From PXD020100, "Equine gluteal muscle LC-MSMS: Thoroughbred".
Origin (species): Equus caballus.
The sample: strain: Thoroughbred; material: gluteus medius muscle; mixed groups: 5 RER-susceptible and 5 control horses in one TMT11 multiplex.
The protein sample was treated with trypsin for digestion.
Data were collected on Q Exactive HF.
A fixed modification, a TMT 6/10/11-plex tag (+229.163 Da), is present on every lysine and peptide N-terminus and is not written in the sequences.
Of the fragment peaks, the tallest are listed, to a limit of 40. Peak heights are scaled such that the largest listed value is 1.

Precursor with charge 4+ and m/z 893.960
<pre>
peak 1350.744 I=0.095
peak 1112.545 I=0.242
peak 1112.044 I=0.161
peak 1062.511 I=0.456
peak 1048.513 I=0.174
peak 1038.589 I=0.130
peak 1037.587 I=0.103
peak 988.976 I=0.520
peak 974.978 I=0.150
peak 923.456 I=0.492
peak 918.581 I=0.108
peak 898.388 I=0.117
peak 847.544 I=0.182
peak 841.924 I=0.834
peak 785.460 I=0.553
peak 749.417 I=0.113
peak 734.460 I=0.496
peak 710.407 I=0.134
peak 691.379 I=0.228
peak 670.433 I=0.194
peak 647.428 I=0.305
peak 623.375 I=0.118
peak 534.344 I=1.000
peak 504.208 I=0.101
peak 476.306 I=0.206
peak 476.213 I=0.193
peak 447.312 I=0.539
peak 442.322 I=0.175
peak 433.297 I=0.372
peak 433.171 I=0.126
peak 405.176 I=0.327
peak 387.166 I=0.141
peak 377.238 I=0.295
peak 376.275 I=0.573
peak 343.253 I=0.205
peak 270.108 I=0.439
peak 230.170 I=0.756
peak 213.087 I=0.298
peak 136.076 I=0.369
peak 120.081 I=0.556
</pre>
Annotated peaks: 376.275: y1 +K; 447.312: y2 +A; 534.344: y3 +S; 647.428: y4 +L; 734.460: y5 +S; 847.544: y6 +L; 918.581: y7 +A; 1350.744: y11; 343.253: b1 +L; 442.322: b2 +V; 670.433: b4 +ID; 785.460: b5 +D; 691.379: b10(2+); 841.924: b13(2+) +EGD; 923.456: b14(2+) +Y; 988.976: b15(2+) +M; 1062.511: b16(2+) +F; 1112.044: b17(2+) +V; 213.087: int PD; 270.108: int PDG; 433.171: int PDGY; 504.208: int PDGYA; 120.081: imm F; 136.076: imm Y; 230.170: tag ion; 1112.545: b17(2+) isotope
Plausible peptides:
1. LVIDDVRPEDEGDYMFVPDGYALSLSAK, 99%
Modifications: only the fixed ones
Theoretical neutral mass: 3571.8162 Da
Bond coverage: 17 of 27
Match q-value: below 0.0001
Protein: Myosin-binding protein C, fast-type (MYBPC2, A0A3Q2KR66)
Neutral mass: 3571.811 Da